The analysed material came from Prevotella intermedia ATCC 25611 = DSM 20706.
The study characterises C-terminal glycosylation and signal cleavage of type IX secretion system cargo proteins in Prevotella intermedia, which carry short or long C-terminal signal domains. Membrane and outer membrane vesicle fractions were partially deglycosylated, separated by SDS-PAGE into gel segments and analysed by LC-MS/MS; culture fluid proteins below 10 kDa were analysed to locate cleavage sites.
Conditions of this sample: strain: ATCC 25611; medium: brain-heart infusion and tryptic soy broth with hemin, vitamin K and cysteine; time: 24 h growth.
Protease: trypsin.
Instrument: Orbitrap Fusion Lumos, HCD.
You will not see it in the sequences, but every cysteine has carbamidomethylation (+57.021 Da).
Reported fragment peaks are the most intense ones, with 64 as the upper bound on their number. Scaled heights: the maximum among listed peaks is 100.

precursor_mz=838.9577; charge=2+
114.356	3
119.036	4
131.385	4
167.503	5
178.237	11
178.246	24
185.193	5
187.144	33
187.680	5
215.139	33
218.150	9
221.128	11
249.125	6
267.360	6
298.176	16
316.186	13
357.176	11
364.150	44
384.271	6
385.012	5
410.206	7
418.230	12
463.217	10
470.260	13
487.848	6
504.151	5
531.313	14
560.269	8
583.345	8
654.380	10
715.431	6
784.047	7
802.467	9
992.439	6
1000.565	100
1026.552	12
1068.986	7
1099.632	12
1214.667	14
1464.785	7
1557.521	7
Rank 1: TLTFDVPTSAIIAEAK
Probability correct: 99%
PTMs: none | Formula: C76H125N17O25 | Calculated monoisotopic mass: 1675.9033 Da | Mass error: -1.4 ppm | Bond coverage: 10 of 15 | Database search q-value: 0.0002 | Stretches of unproven order: T1-L2, P7-T8, A10-I11, A13-E14, A15-K16
Peak assignments: 1000.565: y10, 364.150: internal-TFD, 187.144: a2, 215.139: b2, 298.176: b3-H2O, 531.313: y5, 1214.667: y12, 316.186: b3, 470.260: internal-PTSAI, 418.230: y4, 1099.632: y11, 221.128: internal-TF-CO, 357.176: internal-PTSA, 463.217: internal-TFDV, 802.467: y8, 218.150: y2, 560.269: b5-H2O, 583.345: internal-PTSAII, 249.125: internal-TF, 715.431: y7